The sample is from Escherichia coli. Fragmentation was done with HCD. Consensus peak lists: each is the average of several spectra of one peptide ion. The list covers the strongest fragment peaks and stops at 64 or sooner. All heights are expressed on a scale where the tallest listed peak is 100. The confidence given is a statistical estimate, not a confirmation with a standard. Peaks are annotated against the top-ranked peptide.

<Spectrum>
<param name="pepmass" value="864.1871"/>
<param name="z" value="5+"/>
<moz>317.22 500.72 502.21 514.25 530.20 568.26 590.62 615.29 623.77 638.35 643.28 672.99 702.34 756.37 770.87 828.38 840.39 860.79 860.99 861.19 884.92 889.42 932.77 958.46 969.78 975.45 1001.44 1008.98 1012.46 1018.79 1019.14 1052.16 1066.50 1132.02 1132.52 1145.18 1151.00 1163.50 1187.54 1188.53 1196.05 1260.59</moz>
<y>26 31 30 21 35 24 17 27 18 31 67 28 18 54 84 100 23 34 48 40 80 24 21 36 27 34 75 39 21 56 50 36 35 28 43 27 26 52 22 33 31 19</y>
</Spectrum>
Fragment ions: y3+ 317.22 | b8++ 500.72 | a4+ 502.21 | y13+++ 514.25 | b4+ 530.20 | a5+ 615.29 | b10-H2O++ 623.77 | y6+ 638.35 | b5+ 643.28 | y17+++ 672.99 | y12++ 702.34 | b6+ 756.37 | y13++ 770.87 | y14++ 828.38 | y21+++ 840.39 | prec-NH3^5 860.79 | prec-NH3^5 iso1 860.99 | prec-NH3^5 iso2 861.19 | y15++ 884.92 | y22+++ 889.42 | y16++ 958.46 | y24+++ 975.45 | y17++ 1008.98 | y26+++ 1052.16 | y18++ 1066.50 | y19++ 1132.02 | y10+ 1132.52 | b18++ 1151.00 | b9+ 1163.50 | y20-NH3++ 1187.54 | y20++ 1196.05
Top hit: YDNHLLEDYTEEEFKQMDTFIDHDRDMTFSYAAVK (very strong)
Molecular formula: C191H274N46O65S2
Calculated monoisotopic mass: 4315.8991 Da
Matched intensity: 76%
Bond coverage: 20 of 34